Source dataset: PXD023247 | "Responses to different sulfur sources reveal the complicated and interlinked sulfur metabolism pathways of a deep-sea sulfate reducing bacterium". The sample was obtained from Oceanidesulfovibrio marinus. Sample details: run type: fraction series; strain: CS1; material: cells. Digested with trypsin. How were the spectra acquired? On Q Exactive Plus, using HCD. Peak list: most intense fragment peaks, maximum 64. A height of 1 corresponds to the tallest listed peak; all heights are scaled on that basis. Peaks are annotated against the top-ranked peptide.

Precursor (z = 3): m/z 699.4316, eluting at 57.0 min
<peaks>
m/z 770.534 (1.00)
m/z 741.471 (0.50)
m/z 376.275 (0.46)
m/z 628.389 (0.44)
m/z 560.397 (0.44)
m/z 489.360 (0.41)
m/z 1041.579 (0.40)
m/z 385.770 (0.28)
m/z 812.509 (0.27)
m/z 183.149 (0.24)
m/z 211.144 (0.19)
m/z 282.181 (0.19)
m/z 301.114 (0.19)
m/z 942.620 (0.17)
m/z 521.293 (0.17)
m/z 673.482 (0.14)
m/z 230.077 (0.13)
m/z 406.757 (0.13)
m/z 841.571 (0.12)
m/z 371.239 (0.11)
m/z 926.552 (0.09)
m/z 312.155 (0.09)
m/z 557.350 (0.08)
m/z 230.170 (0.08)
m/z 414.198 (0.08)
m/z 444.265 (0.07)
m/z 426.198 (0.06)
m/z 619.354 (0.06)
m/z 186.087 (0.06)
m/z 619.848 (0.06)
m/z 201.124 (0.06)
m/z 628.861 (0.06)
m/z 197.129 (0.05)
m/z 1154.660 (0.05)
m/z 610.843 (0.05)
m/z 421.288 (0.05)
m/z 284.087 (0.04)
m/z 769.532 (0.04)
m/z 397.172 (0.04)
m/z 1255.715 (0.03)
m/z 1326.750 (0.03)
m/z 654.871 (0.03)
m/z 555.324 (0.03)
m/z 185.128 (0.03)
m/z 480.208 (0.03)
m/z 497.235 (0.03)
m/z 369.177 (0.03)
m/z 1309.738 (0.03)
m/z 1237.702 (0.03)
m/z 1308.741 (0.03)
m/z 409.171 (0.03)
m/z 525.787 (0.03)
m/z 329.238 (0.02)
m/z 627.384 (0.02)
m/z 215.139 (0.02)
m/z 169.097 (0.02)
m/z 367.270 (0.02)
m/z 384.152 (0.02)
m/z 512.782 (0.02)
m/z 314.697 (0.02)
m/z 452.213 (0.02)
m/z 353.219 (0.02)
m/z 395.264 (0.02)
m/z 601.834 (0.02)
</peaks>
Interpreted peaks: 376.275 is y1 +K[+229.1629], 489.360 is y2 +I, 560.397 is y3 +A, 673.482 is y4 +L, 770.534 is y5 +P, 385.770 is y5^2, 841.571 is y6 +A, 421.288 is y6^2, 942.620 is y7 +T, 329.238 is b1 +[+229.1629]-V, 444.265 is b2 +D, 557.350 is b3 +L, 628.389 is b4 +A, 741.471 is b5 +L, 812.509 is b6 +A, 926.552 is b7 +N, 1041.579 is b8 +D, 1154.660 is b9 +I, 1255.715 is b10 +T, 1326.750 is b11 +A, 1237.702 is b10-18, 1308.741 is b11-18, 169.097 is int(AP), 183.149 is int(PL-28), 185.128 is int(LA), 186.087 is int(AN), 197.129 is int(IT-18), 211.144 is int(PL), 215.139 is int(IT), 230.077 is int(ND), 282.181 is int(APL), 301.114 is int(AND), 353.219 is int(APLA), 395.264 is int(PLAI), 414.198 is int(LAND), 230.170 is tag ion, 1309.738 is b11-18+i
Rank 1: [+229.1629]-VDLALANDITAPLAIK[+229.1629] - high
Mods: a TMT 6/10/11-plex tag on the N-terminus and a TMT 6/10/11-plex tag on K16
Elemental formula: C90[13C]8H168N20[15N]2O27
Monoisotopic mass: 2095.2658 Da
Precursor mass error: +3.4 ppm
Bonds covered: 15 of 15
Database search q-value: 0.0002
Source protein: 3-isopropylmalate dehydratase large subunit (leuC, A0A6P1ZH56)
Protein positions: 29-44
Organism: Oceanidesulfovibrio marinus
Observed mass: 2095.273 Da
Stretches of unproven order: none